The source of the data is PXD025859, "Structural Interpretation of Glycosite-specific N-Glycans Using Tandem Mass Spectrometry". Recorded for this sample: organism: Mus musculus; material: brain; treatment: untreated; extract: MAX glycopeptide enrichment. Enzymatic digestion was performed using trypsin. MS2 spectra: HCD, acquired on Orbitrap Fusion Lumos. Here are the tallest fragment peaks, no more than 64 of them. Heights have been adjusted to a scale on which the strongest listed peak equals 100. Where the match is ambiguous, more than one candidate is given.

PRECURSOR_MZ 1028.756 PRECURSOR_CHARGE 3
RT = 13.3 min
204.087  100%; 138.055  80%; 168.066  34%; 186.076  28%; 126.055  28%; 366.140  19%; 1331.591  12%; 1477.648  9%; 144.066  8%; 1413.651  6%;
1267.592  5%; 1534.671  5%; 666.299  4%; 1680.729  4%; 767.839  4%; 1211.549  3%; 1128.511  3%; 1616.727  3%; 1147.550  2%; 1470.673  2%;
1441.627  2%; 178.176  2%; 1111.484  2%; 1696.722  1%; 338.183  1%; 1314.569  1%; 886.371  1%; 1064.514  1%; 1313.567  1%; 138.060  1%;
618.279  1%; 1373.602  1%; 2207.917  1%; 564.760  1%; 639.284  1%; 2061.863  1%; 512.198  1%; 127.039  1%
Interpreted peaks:
204.09	oxonium HexNAc
138.06	oxonium HexNAc fragment
168.07	oxonium HexNAc-2H2O
186.08	oxonium HexNAc-H2O
366.14	oxonium HexHexNAc
1331.59	Y1
1477.65	Y1+Fuc
144.07	oxonium HexNAc fragment
1534.67	Y2
666.30	Y1^2
1680.73	Y2+Fuc
767.84	Y2^2
1128.51	Y0
1696.72	Y3
338.18	y2
886.37	y7
564.76	Y0^2
512.20	oxonium HexHexNAcFuc
Ranked matches:
  KNASNM[Oxidation]EYR plus an N-glycan near 1956 Da; its composition is open	90%
Measured neutral mass: 3083.246 Da